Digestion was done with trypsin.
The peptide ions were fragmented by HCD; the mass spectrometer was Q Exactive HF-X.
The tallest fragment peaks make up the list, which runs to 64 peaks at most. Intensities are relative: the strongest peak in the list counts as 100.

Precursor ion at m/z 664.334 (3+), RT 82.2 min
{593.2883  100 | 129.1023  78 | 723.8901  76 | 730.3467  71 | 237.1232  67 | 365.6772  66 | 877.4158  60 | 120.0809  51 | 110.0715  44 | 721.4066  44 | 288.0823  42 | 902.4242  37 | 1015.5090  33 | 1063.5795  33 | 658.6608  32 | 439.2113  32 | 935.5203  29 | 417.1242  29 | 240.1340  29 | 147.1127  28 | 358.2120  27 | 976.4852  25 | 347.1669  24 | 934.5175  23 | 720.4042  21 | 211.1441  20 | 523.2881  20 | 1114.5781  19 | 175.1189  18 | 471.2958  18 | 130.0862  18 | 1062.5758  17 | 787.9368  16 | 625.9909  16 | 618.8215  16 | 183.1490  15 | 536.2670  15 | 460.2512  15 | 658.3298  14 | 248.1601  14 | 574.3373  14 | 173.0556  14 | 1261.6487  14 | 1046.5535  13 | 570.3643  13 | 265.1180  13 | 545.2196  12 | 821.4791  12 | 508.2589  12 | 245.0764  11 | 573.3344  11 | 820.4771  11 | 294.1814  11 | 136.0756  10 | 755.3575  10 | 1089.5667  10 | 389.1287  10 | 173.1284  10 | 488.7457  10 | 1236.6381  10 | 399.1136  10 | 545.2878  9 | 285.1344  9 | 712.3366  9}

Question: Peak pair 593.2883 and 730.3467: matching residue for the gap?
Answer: They sit 137.0584 apart, and that matches histidine (H) (residue mass 137.0589).

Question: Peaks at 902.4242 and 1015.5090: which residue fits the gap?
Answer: The separation is 113.0848, consistent with leucine or isoleucine (L/I) at residue mass 113.0841.

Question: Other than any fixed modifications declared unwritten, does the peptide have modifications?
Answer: Yes. Present: deamidation on N1.

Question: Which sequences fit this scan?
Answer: N[Deamidated]GDEKPLFLVFHGGSGSTK, probability 0.98

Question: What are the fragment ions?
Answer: 593.2883 [y_7]; 129.1023 [y_1-H2O]; 723.8901 [y_14++]; 730.3467 [y_8]; 365.6772 [y_8++]; 877.4158 [y_9]; 120.0809 [imm F]; 110.0715 [imm H]; 288.0823 [b_3]; 902.4242 [b_8]; 1015.5090 [b_9]; 658.6608 [p-NH3+++]; 439.2113 [y_9++]; 417.1242 [b_4]; 147.1127 [y_1]; 358.2120 [internal-PLF]; 976.4852 [y_10]; 211.1441 [internal-PL]; 1114.5781 [b_10]; 471.2958 [internal-PLFL]; 130.0862 [y_1-NH3]; 787.9368 [y_15++]; 625.9909 [y_18+++]; 618.8215 [y_12++]; 183.1490 [internal-PL-CO]; 536.2670 [y_6]; 658.3298 [p-H2O+++]; 248.1601 [y_2]; 173.0556 [b_2]; 1261.6487 [b_11]; 570.3643 [internal-PLFLV]; 545.2196 [b_5]; 508.2589 [b_9++]; 245.0764 [internal-DE]; 755.3575 [b_7]; 1089.5667 [y_11]; 389.1287 [a_4]; 488.7457 [y_10++]; 1236.6381 [y_12]; 399.1136 [b_4-H2O]; 545.2878 [y_11++]; 285.1344 [internal-FH]; 712.3366 [y_8-H2O]